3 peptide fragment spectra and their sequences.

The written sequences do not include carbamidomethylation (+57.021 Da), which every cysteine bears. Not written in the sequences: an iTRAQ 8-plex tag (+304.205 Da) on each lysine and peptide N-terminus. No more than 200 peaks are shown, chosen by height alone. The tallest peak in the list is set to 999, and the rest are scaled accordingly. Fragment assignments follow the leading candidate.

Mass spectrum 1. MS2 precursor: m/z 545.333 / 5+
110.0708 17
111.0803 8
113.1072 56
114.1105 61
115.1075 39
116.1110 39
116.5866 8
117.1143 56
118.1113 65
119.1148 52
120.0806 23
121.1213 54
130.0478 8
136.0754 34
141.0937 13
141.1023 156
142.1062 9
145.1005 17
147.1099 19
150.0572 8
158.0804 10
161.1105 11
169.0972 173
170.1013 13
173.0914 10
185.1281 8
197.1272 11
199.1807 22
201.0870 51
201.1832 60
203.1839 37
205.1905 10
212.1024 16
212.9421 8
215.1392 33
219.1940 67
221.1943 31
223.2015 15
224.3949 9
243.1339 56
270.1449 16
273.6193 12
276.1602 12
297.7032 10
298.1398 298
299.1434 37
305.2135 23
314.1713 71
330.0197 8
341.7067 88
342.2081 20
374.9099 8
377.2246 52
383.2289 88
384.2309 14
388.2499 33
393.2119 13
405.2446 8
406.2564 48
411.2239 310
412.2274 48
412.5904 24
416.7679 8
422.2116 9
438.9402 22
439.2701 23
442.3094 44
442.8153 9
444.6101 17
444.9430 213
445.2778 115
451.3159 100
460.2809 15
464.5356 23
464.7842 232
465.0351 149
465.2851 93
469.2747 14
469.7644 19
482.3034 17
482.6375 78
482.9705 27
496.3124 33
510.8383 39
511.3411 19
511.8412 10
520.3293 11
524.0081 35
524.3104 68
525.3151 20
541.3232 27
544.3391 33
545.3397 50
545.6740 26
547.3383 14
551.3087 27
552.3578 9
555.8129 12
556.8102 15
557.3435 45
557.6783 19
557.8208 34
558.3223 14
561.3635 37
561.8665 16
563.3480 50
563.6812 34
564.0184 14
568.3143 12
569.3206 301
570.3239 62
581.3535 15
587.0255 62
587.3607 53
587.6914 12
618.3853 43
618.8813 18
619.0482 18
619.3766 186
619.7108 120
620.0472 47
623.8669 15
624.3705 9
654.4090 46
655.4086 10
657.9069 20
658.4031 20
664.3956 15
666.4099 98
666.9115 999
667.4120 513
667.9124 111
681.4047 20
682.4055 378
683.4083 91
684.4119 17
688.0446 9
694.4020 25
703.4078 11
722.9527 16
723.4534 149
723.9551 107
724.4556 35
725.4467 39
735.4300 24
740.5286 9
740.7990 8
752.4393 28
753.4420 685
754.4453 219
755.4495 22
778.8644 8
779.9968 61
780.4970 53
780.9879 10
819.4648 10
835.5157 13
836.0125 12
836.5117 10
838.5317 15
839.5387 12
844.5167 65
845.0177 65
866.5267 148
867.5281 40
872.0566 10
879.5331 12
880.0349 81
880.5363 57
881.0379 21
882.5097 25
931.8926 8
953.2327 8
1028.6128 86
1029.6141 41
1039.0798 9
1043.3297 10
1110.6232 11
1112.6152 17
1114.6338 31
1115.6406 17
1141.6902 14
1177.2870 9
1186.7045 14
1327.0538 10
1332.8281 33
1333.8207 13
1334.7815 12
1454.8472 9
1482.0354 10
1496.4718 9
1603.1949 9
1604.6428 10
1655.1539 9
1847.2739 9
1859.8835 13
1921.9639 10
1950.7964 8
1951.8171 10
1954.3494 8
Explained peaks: 451.3159 y1; 442.3094 y2++; 510.8383 y3++; 561.3635 y4++; 618.3853 y5++; 412.5904 y5+++; 666.9115 y6++; 444.9430 y6+++; 723.4534 y7++; 482.6375 y7+++; 779.9968 y8++; 520.3293 y8+++; 844.5167 y9++; 563.3480 y9+++; 880.0349 y10++; 587.0255 y10+++; 619.3766 y11+++; 406.2564 b1; 569.3206 b2; 682.4055 b3; 753.4420 b4; 866.5267 b5; 552.3578 y4-H2O++; 657.9069 y6-H2O++; 658.4031 y6-NH3++; 835.5157 y9-H2O++; 551.3087 b2-H2O; 664.3956 b3-H2O; 735.4300 b4-H2O; 541.3232 a2; 654.4090 a3; 725.4467 a4; 838.5317 a5; 141.1023 int(PA-CO); 169.0972 int(PA); 173.0914 int(AE-CO); 185.1281 int(LA); 201.0870 int(AE); 212.1024 int(PN); 215.1392 int(EI-CO); 243.1339 int(EI); 298.1398 int(PAE); 314.1713 int(AEI); 411.2239 int(LPAE); 524.3104 int(PAEII); 882.5097 int(PNTHK); 110.0708 immonium H; 136.0754 immonium Y; 305.2135 whole tag; 113.1072 reporter ion; 114.1105 reporter ion; 115.1075 reporter ion; 116.1110 reporter ion; 117.1143 reporter ion; 118.1113 reporter ion; 119.1148 reporter ion; 121.1213 reporter ion; 142.1062 int(PA-CO) isotope; 170.1013 int(PA) isotope; 299.1434 int(PAE) isotope; 412.2274 int(LPAE) isotope; 442.8153 y2++ isotope; 445.2778 y6+++ isotope; 482.9705 y7+++ isotope; 511.3411 y3++ isotope; 511.8412 y3++ 2nd isotope; 525.3151 int(PAEII) isotope; 561.8665 y4++ isotope; 563.6812 y9+++ isotope; 564.0184 y9+++ 2nd isotope; 570.3239 b2 isotope; 587.3607 y10+++ isotope; 587.6914 y10+++ 2nd isotope; 618.8813 y5++ isotope; 619.7108 y11+++ isotope; 620.0472 y11+++ 2nd isotope; 655.4086 a3 isotope; 667.4120 y6++ isotope; 667.9124 y6++ 2nd isotope; 683.4083 b3 isotope; 684.4119 b3 2nd isotope; 723.9551 y7++ isotope; 724.4556 y7++ 2nd isotope; 754.4453 b4 isotope; 755.4495 b4 2nd isotope; 780.4970 y8++ isotope; 780.9879 y8++ 2nd isotope; 836.0125 y9-H2O++ isotope; 836.5117 y9-H2O++ 2nd isotope; 839.5387 a5 isotope; 845.0177 y9++ isotope; 867.5281 b5 isotope; 880.5363 y10++ isotope; 881.0379 y10++ 2nd isotope
Best match: TYLALPAEIIPNTHKK isolated at M+1, 0.99

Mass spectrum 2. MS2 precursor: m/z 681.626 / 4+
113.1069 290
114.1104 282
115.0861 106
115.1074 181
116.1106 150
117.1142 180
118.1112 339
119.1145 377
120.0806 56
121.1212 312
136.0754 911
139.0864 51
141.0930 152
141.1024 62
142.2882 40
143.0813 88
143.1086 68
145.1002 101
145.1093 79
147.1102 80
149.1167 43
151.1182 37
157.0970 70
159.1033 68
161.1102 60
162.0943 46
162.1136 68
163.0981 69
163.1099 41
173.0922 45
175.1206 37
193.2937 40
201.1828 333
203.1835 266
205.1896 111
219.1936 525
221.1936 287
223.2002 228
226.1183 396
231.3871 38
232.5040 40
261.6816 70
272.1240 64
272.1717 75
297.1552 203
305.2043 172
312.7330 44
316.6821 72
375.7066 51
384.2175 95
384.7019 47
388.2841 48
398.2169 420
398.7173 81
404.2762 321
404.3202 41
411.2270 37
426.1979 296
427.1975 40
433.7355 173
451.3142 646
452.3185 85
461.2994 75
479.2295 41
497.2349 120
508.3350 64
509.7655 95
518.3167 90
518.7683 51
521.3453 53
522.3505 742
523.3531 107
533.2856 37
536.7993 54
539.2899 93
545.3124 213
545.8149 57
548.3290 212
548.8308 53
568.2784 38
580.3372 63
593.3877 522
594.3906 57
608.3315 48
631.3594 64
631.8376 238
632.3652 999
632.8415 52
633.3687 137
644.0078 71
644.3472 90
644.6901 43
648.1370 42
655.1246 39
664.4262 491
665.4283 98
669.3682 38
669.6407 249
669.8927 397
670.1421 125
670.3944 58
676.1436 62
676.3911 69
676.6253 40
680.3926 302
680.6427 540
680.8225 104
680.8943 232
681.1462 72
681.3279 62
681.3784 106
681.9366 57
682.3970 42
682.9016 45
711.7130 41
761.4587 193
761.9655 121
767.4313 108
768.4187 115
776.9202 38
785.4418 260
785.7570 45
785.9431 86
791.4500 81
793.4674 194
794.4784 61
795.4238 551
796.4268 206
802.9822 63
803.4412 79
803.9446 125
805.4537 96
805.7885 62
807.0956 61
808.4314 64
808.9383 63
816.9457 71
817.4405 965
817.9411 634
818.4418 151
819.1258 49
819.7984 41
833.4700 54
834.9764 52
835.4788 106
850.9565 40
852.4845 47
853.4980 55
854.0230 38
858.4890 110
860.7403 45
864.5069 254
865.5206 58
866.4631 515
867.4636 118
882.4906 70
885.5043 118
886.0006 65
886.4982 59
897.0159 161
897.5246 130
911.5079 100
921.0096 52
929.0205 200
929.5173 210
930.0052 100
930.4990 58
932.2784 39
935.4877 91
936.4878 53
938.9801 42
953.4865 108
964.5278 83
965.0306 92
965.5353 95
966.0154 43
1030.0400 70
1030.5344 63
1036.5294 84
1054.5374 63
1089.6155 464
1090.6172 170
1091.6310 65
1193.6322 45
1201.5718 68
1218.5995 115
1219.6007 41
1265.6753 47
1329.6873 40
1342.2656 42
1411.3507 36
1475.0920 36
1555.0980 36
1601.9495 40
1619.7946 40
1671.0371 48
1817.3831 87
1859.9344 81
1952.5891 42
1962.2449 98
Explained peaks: 451.3142 y1; 522.3505 y2; 261.6816 y2++; 593.3877 y3; 664.4262 y4; 793.4674 y5; 864.5069 y6; 1089.6155 y8; 545.3124 y8++; 761.4587 y9++; 834.9764 y10++; 885.5043 y11++; 929.0205 y12++; 964.5278 y13++; 404.2762 b1; 461.2994 b2; 518.3167 b3; 632.3652 b4; 795.4238 b5; 866.4631 b6; 953.4865 b7; 1054.5374 b8; 1201.5718 b9; 817.4405 b10++; 930.0052 b12++; 1030.0400 b14++; 536.7993 y8-NH3++; 802.9822 y10-CH4SO++; 853.4980 y11-CH4SO++; 897.0159 y12-CH4SO++; 935.4877 b7-H2O; 1036.5294 b8-H2O; 808.4314 b10-H2O++; 767.4313 a5; 681.3784 parent++++; 115.0861 int(AA-CO); 143.0813 int(AA); 226.1183 int(PQ); 272.1240 int(AEA); 297.1552 int(PQA); 426.1979 int(PQAE); 497.2349 int(PQAEA); 580.3372 int(M[Oxidation]K); 768.4187 int(STM[Oxidation]K); 805.4537 int(M[Oxidation]KPQ); 136.0754 immonium Y; 113.1069 reporter ion; 114.1104 reporter ion; 115.1074 reporter ion; 116.1106 reporter ion; 117.1142 reporter ion; 118.1112 reporter ion; 119.1145 reporter ion; 121.1212 reporter ion; 427.1975 int(PQAE) isotope; 452.3185 y1 isotope; 523.3531 y2 isotope; 545.8149 y8++ isotope; 594.3906 y3 isotope; 633.3687 b4 isotope; 665.4283 y4 isotope; 761.9655 y9++ isotope; 794.4784 y5 isotope; 796.4268 b5 isotope; 808.9383 b10-H2O++ isotope; 817.9411 b10++ isotope; 818.4418 b10++ 2nd isotope; 835.4788 y10++ isotope; 865.5206 y6 isotope; 867.4636 b6 isotope; 886.0006 y11++ isotope; 886.4982 y11++ 2nd isotope; 897.5246 y12-CH4SO++ isotope; 929.5173 y12++ isotope; 930.4990 b12++ isotope; 936.4878 b7-H2O isotope; 965.0306 y13++ isotope; 965.5353 y13++ 2nd isotope; 1030.5344 b14++ isotope; 1090.6172 y8 isotope; 1091.6310 y8 2nd isotope
Best match: VGGNYASTM[Oxidation]KPQAEAAAK isolated at M+1, 0.99

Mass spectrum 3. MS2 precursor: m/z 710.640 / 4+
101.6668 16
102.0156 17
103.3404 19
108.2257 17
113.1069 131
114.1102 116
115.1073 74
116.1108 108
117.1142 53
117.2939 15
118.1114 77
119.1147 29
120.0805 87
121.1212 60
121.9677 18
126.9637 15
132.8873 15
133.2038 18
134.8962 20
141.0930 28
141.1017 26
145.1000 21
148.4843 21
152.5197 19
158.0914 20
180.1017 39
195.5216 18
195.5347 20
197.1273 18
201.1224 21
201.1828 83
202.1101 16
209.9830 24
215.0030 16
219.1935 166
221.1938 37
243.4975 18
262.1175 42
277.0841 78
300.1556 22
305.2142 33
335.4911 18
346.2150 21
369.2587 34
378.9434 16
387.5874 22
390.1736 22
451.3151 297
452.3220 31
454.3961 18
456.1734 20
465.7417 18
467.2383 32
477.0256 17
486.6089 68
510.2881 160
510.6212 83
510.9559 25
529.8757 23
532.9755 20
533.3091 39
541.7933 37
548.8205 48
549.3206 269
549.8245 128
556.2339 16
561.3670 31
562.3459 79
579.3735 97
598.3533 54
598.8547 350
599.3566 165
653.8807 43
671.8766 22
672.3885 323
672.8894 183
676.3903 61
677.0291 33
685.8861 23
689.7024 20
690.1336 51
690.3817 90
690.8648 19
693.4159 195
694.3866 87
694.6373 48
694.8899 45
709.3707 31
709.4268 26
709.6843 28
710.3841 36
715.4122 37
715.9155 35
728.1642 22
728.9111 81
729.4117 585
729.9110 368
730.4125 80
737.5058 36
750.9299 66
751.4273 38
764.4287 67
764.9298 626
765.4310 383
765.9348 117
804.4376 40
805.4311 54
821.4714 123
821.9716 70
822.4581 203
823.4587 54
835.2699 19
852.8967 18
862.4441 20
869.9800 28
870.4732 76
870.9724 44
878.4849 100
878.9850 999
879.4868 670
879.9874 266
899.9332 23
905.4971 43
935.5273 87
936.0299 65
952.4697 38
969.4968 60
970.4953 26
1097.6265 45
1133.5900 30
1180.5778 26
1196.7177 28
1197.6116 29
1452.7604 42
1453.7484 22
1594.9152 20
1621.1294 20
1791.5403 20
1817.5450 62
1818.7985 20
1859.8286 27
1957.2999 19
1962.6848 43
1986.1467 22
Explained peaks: 451.3151 y1; 579.3735 y2; 693.4159 y3; 822.4581 y4; 969.4968 y5; 541.7933 y6++; 1197.6116 y7; 737.5058 b1; 369.2587 b1++; 1097.6265 b5; 549.3206 b5++; 1196.7177 b6; 598.8547 b6++; 672.3885 b7++; 729.4117 b8++; 764.9298 b9++; 821.4714 b10++; 878.9850 b11++; 935.5273 b12++; 561.3670 y2-H2O; 562.3459 y2-NH3; 676.3903 y3-NH3; 804.4376 y4-H2O; 805.4311 y4-NH3; 905.4971 y5-CH4SO; 952.4697 y5-NH3; 1180.5778 y7-NH3; 862.4441 y12-H2O++; 869.9800 b11-H2O++; 870.4732 b11-NH3++; 694.3866 parent-CH4SO++++; 710.3841 parent++++; 262.1175 int(FN); 277.0841 int(M[Oxidation]E); 300.1556 int(ALD); 390.1736 int(LM[Oxidation]E); 305.2142 whole tag; 113.1069 reporter ion; 114.1102 reporter ion; 115.1073 reporter ion; 116.1108 reporter ion; 117.1142 reporter ion; 118.1114 reporter ion; 119.1147 reporter ion; 121.1212 reporter ion; 452.3220 y1 isotope; 549.8245 b5++ isotope; 599.3566 b6++ isotope; 672.8894 b7++ isotope; 694.6373 parent-CH4SO++++ isotope; 694.8899 parent-CH4SO++++ 2nd isotope; 729.9110 b8++ isotope; 730.4125 b8++ 2nd isotope; 765.4310 b9++ isotope; 765.9348 b9++ 2nd isotope; 821.9716 b10++ isotope; 823.4587 y4 isotope; 870.9724 b11-NH3++ isotope; 879.4868 b11++ isotope; 879.9874 b11++ 2nd isotope; 936.0299 b12++ isotope; 970.4953 y5 isotope
Best match: KTGSDVFNALDLM[Oxidation]ENQK isolated at M+1, 0.99

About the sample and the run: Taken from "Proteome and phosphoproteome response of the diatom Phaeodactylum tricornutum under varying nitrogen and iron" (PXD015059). The biological source of the sample is Phaeodactylum tricornutum. Trypsin digestion, iTRAQ 8-plex labelling, fractionation, IMAC phosphopeptide enrichment for phospho runs, LC-MS/MS on LTQ Orbitrap Velos or Velos Pro. Instrument of acquisition: LTQ Orbitrap Velos.